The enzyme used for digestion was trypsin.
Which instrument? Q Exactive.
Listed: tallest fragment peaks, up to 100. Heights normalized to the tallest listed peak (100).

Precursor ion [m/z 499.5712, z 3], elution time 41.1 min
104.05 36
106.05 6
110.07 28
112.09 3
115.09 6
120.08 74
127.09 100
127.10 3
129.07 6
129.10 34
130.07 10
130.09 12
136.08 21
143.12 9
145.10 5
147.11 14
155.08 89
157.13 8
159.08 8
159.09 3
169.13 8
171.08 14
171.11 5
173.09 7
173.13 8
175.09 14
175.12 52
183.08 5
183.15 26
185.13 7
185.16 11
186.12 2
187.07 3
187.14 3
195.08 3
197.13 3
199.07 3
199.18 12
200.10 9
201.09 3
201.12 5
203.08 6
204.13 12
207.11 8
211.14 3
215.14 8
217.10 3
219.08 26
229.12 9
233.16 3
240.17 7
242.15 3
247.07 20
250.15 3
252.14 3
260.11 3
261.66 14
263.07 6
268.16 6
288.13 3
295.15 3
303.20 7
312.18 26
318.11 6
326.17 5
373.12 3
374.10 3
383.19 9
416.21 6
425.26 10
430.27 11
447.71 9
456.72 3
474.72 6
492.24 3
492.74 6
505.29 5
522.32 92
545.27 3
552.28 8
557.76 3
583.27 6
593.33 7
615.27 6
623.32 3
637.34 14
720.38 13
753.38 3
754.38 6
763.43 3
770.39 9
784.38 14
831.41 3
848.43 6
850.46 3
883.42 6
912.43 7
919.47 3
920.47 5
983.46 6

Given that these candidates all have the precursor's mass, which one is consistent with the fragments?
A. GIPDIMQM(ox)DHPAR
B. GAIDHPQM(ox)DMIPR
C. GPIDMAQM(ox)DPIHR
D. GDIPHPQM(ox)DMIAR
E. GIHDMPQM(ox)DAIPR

C, GPIDMAQM(ox)DPIHR.

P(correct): 99%
Fragment matches: a2 at 127.09, y4 at 522.32, b2 at 155.08, y1 at 175.12, imm M at 104.05, imm H at 110.07, y2 at 312.18, DM-CO internal at 219.08, PI-CO internal at 183.15, DM internal at 247.07, y4 2+ at 261.66, MA-CO internal at 175.09, y5 at 637.34, y6 at 784.38, y6-CH4SO at 720.38, y3 at 425.26, AQ internal at 200.10, ID internal at 229.12, y7-H2O 2+ at 447.71, b4 at 383.19, a3 at 240.17, y7 at 912.43, DMA internal at 318.11, MA internal at 203.08, y10-CH4SO 2+ at 583.27, y8 at 983.46, b3 at 268.16, M(ox)D internal at 263.07, y10 2+ at 615.27, ID-CO internal at 201.12, y4-NH3 at 505.29, PID internal at 326.17, PI internal at 211.14, y8 2+ at 492.24, y7 2+ at 456.72, imm R-NH3 at 112.09, y8-CH4SO at 919.47, b3-H2O at 250.15, y2-NH3 at 295.15, y9 2+ at 557.76